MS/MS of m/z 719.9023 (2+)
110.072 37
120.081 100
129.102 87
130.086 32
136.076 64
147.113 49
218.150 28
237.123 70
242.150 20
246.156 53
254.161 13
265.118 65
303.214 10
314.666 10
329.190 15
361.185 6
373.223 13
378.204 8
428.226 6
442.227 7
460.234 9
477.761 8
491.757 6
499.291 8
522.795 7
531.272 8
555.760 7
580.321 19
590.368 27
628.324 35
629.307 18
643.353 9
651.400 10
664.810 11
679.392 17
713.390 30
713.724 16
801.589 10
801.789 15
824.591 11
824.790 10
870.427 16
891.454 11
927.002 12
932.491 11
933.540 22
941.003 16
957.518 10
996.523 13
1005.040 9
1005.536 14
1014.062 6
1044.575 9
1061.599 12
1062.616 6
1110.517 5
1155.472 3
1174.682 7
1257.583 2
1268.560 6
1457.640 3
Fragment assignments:
immonium F	120.081
y1-H2O	129.102
y1-NH3	130.086
immonium Y	136.076
y1	147.113
y2	218.150
a2	237.123
int(IQ)	242.150
b2	265.118
int(PFK)	373.223
b3	378.204
y9-NH3^2	522.795
y5	590.368
y8	933.540
y9-NH3	1044.575
y9	1061.599
y10	1174.682
Top hit: TYIQTELPFKAK, almost certain, 99%
Elemental formula: C68H107N15O19
Monoisotopic mass: 1437.7868 Da
Share of listed intensity explained: 53%
Cleavages seen: 6 of 11
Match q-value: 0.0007
Species: Mus musculus
Measured neutral mass: 1437.790 Da
Stretches of unproven order: T1-Y2, T5-L7, P8-K10

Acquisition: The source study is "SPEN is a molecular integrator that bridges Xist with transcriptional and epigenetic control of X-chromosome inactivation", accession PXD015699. The sample comes from Mus musculus. Sample conditions: material: nuclear extract; extract: GFP-trap immunoprecipitate. The proteins had been digested by trypsin. Measured on Q Exactive HF-X (HCD).